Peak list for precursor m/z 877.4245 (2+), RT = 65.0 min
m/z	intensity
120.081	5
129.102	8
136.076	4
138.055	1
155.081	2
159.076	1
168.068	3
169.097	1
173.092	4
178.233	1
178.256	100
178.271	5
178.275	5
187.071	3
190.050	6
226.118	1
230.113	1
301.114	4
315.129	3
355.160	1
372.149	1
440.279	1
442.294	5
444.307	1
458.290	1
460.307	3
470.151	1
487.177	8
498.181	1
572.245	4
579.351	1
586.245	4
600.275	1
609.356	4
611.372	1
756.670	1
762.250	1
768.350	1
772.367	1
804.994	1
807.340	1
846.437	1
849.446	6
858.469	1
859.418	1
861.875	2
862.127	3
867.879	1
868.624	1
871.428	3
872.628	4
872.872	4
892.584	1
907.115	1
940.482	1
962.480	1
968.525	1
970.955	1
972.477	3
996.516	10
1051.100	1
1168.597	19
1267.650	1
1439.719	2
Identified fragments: 173.092 y2, 572.245 y5, 772.367 y7, 871.428 y8, 972.477 y9, 1168.597 y11, 1439.719 y14, 187.071 b2, 315.129 b3, 372.149 b4, 487.177 b5, 586.245 b6, 155.081 y2-H2O, 470.151 b5-NH3, 159.076 a2, 301.114 int(QGD), 120.081 imm F
First choice: DAQGDVPVTVTVHDFPG, probability 0.99
PTMs: none; Molecular formula: C77H116N20O27; Error: +1.5 ppm; Bonds covered: 10 of 16; Organism: Homo sapiens; Observed mass: 1752.834 Da

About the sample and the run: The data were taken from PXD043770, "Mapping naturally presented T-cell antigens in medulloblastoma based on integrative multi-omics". Species of origin: Homo sapiens. Protease treatment was omitted before the peptides were measured. Spectra were acquired by HCD fragmentation; the instrument was Orbitrap Fusion Lumos.